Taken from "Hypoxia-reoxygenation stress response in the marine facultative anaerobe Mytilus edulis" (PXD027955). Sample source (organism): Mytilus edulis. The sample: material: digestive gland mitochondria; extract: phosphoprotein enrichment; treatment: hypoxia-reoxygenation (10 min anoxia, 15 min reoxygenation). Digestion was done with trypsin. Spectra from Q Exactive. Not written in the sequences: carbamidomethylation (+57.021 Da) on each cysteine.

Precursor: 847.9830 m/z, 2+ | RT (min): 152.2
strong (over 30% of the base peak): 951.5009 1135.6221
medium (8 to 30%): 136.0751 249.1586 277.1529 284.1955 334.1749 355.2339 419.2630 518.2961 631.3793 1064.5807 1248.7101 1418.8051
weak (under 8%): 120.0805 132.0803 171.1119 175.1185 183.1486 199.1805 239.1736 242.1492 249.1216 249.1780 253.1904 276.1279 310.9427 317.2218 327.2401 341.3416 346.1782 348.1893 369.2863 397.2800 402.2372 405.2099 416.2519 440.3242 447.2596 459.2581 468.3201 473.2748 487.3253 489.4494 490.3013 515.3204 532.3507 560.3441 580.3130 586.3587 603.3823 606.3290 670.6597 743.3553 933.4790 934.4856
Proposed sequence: YLGLLAIPTFLFGNR (0.99)
Calculated monoisotopic mass: 1693.9556 Da | Bond coverage: 9 of 14 | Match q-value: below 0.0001 | Source protein: Dolichyl-diphosphooligosaccharide--protein glycosyltransferase subunit 2 (MEDL_56107, A0A8S3UP20) | Organism: Mytilus edulis | Order not shown by the fragments: Y1-L2, P8-F10, L11-F12, G13-N14
Peak assignments: 120.0805 -> Imm-F; 136.0751 -> Imm-Y; 171.1119 -> int(LG); 175.1185 -> y1; 249.1216 -> int(TF); 249.1586 -> a2; 277.1529 -> b2; 284.1955 -> int(LGL); 334.1749 -> b3; 346.1782 -> y3; 355.2339 -> int(GLLA); 397.2800 -> int(LGLL); 419.2630 -> a4; 447.2596 -> b4; 459.2581 -> int(IPTF); 532.3507 -> a5; 560.3441 -> b5; 603.3823 -> a6; 606.3290 -> y5; 631.3793 -> b6; 933.4790 -> y8-H2O; 934.4856 -> y8-NH3; 951.5009 -> y8; 1064.5807 -> y9; 1135.6221 -> y10; 1248.7101 -> y11; 1418.8051 -> y13